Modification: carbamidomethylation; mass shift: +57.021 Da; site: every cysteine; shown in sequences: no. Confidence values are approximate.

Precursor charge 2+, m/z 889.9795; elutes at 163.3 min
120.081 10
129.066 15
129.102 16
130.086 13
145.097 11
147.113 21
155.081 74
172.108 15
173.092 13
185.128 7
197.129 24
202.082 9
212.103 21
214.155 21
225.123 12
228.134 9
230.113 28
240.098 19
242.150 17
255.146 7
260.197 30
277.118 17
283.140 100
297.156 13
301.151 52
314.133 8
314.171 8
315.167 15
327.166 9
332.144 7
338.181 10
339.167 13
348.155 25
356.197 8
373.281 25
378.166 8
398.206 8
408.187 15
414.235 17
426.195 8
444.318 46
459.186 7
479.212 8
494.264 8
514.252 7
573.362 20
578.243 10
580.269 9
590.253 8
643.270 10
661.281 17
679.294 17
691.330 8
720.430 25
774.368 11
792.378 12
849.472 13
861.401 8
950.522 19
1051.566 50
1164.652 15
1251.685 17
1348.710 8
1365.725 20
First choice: ATQLNSITTEFEALLK (firm, 99%)
Modifications: none
Calculated monoisotopic mass: 1777.9462 Da
Precursor error: -1.0 ppm
Bond coverage: 14 of 15
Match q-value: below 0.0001
Protein: Cytosol non-specific dipeptidase (pepD, B4EUU6)
Protein positions: 273-288
Measured neutral mass: 1777.944 Da
Residues the ladder does not order: A1-T2
Matched peaks:
120.081 10 imm F
129.066 15 unknown
129.102 16 y_1-18
130.086 13 y_1-17
145.097 11 a_2
147.113 21 y_1
155.081 74 b_2-18
172.108 15 unknown
173.092 13 b_2
185.128 7 internal-AL
197.129 24 unknown
202.082 9 internal-NS
212.103 21 internal-TQ-18
214.155 21 internal-QL-28
225.123 12 unknown
228.134 9 internal-LN
230.113 28 internal-TQ
240.098 19 unknown
242.150 17 internal-QL
255.146 7 unknown
260.197 30 y_2
277.118 17 internal-EF
283.140 100 b_3-18
297.156 13 internal-LNS-18
301.151 52 b_3
314.133 8 internal-TTE-18
314.171 8 internal-EAL
315.167 15 internal-LNS
327.166 9 unknown
332.144 7 internal-TTE
338.181 10 unknown
339.167 13 unknown
348.155 25 internal-FEA
356.197 8 unknown
373.281 25 y_3
378.166 8 internal-TEF
398.206 8 unknown
408.187 15 unknown
414.235 17 b_4
426.195 8 unknown
444.318 46 y_4
459.186 7 unknown
479.212 8 internal-TTEF
494.264 8 unknown
514.252 7 unknown
573.362 20 y_5
578.243 10 unknown
580.269 9 unknown
590.253 8 unknown
643.270 10 unknown
661.281 17 unknown
679.294 17 unknown
691.330 8 unknown
720.430 25 y_6
774.368 11 unknown
792.378 12 unknown
849.472 13 y_7
861.401 8 unknown
950.522 19 y_8
1051.566 50 y_9
1164.652 15 y_10
1251.685 17 y_11
1348.710 8 y_12-17
1365.725 20 y_12

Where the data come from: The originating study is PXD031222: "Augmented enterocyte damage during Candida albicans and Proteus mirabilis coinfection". The study's record names Candida albicans and Proteus mirabilis HI4320. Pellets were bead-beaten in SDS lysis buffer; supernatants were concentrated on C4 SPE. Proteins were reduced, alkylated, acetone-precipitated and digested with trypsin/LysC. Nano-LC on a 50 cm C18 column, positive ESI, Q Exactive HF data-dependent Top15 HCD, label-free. Experimental condition: strain: HI4320; medium: KBM cell culture medium; treatment: none (unconditioned medium); time: 5 h. Protease: trypsin. Acquisition was done on Q Exactive HF.